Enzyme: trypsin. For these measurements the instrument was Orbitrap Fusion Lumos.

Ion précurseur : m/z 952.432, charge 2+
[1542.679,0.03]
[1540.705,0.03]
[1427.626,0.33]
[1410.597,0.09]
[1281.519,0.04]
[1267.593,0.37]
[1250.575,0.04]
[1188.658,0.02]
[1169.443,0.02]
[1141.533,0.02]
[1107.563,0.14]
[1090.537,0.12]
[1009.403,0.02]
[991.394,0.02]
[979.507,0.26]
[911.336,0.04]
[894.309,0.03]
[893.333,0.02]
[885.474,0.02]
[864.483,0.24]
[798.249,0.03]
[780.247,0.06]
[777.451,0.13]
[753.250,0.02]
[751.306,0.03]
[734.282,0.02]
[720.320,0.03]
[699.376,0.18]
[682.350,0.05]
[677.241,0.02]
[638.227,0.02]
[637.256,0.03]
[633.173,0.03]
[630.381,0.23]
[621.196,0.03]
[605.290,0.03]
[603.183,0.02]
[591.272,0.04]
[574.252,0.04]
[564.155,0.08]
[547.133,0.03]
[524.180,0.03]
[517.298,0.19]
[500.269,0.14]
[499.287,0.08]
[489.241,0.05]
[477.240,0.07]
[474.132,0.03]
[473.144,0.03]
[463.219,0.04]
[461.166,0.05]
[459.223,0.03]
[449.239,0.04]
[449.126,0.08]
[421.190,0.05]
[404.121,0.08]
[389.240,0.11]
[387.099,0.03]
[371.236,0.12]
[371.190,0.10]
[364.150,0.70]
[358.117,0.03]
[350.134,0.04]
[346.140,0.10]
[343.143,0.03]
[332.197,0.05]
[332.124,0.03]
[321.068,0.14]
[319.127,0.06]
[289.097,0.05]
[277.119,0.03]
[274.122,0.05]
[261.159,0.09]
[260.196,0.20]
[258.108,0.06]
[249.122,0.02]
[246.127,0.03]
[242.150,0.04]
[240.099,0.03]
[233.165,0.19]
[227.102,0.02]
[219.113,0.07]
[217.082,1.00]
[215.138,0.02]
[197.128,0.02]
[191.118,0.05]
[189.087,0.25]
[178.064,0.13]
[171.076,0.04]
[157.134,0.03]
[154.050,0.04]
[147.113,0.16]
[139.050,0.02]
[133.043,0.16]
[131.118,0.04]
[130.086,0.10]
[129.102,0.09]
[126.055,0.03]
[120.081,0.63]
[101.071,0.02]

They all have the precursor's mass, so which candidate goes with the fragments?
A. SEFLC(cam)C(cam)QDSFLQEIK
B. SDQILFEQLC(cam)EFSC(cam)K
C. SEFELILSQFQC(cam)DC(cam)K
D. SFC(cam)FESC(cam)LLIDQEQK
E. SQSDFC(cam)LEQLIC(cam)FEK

Answer: A

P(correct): 99%
Fragment assignments:
mz,ion
101.071,Imm-Q
120.081,Imm-F
129.102,y(1)-H2O+
130.086,y(1)-NH3+
133.043,Imm-C(cam)
147.113,y(1)+
189.087,a(2)+
217.082,b(2)+
233.165,int FL-CO
240.099,int QE-H2O
242.150,int LQ
246.127,int LC(cam)-CO
249.122,int EF-CO
258.108,int QE
260.196,y(2)+
261.159,int FL
274.122,int LC(cam)
277.119,int EF
289.097,int C(cam)Q
321.068,int C(cam)C(cam)
332.124,int DSF-H2O
346.140,b(3)-H2O+
350.134,int DSF
364.150,b(3)+
371.190,int LQE
389.240,y(3)+
404.121,int C(cam)QD
421.190,int FLC(cam)
449.126,int C(cam)C(cam)Q
449.239,a(4)+
459.223,b(4)-H2O+
463.219,int DSFL
477.240,b(4)+
499.287,y(4)-H2O+
500.269,y(4)-NH3+
517.298,y(4)+
564.155,int C(cam)C(cam)QD
630.381,y(5)+
637.256,b(5)+
777.451,y(6)+
864.483,y(7)+
979.507,y(8)+
1090.537,y(9)-NH3+
1107.563,y(9)+
1250.575,y(10)-NH3+
1267.593,y(10)+
1410.597,y(11)-NH3+
1427.626,y(11)+
1540.705,y(12)+